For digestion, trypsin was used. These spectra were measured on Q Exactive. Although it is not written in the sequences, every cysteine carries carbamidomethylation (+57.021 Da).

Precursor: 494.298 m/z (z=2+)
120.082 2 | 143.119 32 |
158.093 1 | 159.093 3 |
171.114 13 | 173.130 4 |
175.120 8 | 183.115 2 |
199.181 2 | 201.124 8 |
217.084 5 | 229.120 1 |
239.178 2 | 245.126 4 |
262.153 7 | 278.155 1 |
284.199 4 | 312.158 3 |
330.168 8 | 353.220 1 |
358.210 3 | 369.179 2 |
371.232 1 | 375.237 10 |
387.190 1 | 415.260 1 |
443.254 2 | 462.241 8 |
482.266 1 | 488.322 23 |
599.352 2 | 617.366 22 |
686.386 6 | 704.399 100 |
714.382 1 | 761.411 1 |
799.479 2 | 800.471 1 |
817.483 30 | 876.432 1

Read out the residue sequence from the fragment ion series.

The precursor is at m/z 494.298, its charge is 2+, and its neutral mass is 986.581 Da.

The y series is read from the C-terminus and starts from water plus a proton (19.018):
y1 175.120: +156.102 = R
y2 262.153: +87.033 = S
y3 375.237: +113.084 = L/I
y4 488.322: +113.085 = L/I
y5 617.366: +129.044 = E
y6 704.399: +87.033 = S
y7 817.483: +113.084 = L/I
Subtract the last y ion from the whole peptide (MH+): 170.11 = a gap that fits A + V, or G + L/I (order open)

b ions in order from the N-terminus, measured from a proton (1.007):
b2 171.114: +170.107 = a gap that fits A + V, or G + L/I (order open)
b3 284.199: +113.085 = L/I
b4 371.232: +87.033 = S

Result: (170.107 Da)LSELLSR, incomplete where a mass is shown. L stands for leucine or isoleucine, which have the same mass.

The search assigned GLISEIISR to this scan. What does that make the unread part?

The gap of 170.107 is GL, calculated 170.106.
Total: 986.576 Da calculated, 986.581 Da from the precursor.

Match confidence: high
Assignments:
704.399	y6
143.119	a2
817.483	y7
488.322	y4
617.366	y5
171.114	b2
375.237	y3
330.168	ISE internal
201.124	IS internal
175.120	y1
262.153	y2
686.386	y6-H2O
217.084	SE internal
284.199	b3
173.130	IS-CO internal
245.126	y2-NH3
358.210	y3-NH3
312.158	ISE-H2O internal
183.115	IS-H2O internal
799.479	y7-H2O
599.352	y5-H2O
443.254	LISE internal
158.093	y1-NH3
371.232	b4
353.220	b4-H2O
482.266	b5-H2O